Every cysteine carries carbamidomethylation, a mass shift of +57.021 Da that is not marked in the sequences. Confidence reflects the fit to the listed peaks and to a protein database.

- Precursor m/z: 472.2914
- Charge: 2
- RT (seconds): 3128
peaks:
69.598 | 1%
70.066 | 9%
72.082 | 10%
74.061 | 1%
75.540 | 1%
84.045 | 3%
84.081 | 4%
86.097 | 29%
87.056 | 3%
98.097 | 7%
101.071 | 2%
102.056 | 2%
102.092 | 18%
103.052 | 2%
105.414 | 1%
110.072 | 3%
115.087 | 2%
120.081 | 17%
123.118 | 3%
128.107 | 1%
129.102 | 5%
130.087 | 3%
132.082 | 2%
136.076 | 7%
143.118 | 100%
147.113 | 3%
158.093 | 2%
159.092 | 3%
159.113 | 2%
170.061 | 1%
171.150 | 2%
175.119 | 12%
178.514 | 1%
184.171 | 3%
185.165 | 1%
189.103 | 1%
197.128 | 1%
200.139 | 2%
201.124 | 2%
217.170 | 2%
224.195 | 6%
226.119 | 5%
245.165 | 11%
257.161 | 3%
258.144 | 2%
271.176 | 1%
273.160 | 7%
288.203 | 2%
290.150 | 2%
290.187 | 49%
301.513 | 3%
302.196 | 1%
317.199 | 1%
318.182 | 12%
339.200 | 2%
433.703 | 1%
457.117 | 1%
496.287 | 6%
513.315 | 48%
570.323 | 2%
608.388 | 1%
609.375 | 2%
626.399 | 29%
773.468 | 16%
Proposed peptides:
- LFGLGPALR (moderate, 70%)
- LGFLGPALR (very low, 20%)
The peaks leave doubt about the order of one residue pair.
Neutral mass: 942.568 Da
Identified fragments under the best match:
- 290.187: a3
- 513.315: y5
- 86.097: Imm-L/I
- 626.399: y6
- 120.081: Imm-F
- 318.182: b3
- 175.119: y1
- 70.066: Imm-P
- 496.287: y5-NH3
- 226.119: internal-GPA
- 257.161: y5^2
- 339.200: internal-LGPA
- 609.375: y6-NH3
- 158.093: y1-NH3
- 288.203: y2
- 271.176: y2-NH3

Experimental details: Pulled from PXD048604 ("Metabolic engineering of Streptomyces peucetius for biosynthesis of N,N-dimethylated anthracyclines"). The sample analysed here came from Streptomyces peucetius subsp. caesius. Digest: trypsin. Fragmentation: HCD; instrument: Q Exactive HF.